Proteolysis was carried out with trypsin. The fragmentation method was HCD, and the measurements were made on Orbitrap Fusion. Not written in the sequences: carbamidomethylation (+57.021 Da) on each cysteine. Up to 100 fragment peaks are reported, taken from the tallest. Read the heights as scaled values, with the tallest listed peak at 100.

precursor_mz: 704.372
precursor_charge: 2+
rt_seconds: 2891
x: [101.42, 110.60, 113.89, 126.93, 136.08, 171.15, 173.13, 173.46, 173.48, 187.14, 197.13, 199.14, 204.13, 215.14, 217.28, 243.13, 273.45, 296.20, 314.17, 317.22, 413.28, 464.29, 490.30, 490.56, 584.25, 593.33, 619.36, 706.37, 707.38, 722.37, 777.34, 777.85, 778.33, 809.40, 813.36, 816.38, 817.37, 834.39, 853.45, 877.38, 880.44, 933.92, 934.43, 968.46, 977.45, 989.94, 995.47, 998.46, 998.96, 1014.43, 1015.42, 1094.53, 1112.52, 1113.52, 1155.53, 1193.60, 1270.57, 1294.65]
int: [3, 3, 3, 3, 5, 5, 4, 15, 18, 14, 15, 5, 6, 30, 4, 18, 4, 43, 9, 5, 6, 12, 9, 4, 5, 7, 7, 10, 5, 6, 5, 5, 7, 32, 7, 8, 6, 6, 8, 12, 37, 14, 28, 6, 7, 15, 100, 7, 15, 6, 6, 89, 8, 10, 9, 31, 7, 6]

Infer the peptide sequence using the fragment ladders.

The neutral mass of the precursor (m/z 704.372, 2+) is 1406.729 Da.

y ions: C-terminus first, starting mass water plus a proton (19.018):
y2 204.13: +185.11 = a gap that could be G + K
y3 317.22: +113.09 = L/I
y4 464.29: +147.07 = F
y5 593.33: +129.04 = E
y6 722.37: +129.04 = E
y7 809.40: +87.03 = S
y8 880.44: +71.04 = A
y9 995.47: +115.03 = D
y10 1094.53: +99.06 = V
y11 1193.60: +99.07 = V
y12 1294.65: +101.05 = T
Step from the final y ion to the whole peptide (MH+): 113.09 = L/I

In the b series, reading runs from the N-terminus and begins at a proton (1.007):
b2 215.14: +214.13 = a gap that could be L/I + T
b4 413.28: +198.14 = a mass that would fit V + V

The steps fix LTVVDASEEFL(185.11 Da), where a mass stands for residues that they leave open. Mass does not tell L from I, so L stands for either.

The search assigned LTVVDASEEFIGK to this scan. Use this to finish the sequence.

Gap 185.11 -> GK (185.116)
Calculated mass 1406.729 Da; observed 1406.729 Da.

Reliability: almost certain
Fragment ions:
- VV-CO internal, 171.15
- a2, 187.14
- b2-H2O, 197.13
- VV internal, 199.14
- y2, 204.13
- b2, 215.14
- b3-H2O, 296.20
- VVD internal, 314.17
- y3, 317.22
- b4, 413.28
- y4, 464.29
- y5, 593.33
- y6, 722.37
- y7, 809.40
- y8, 880.44
- y9-H2O, 977.45
- y9, 995.47
- y10, 1094.53
- y11, 1193.60
- y12, 1294.65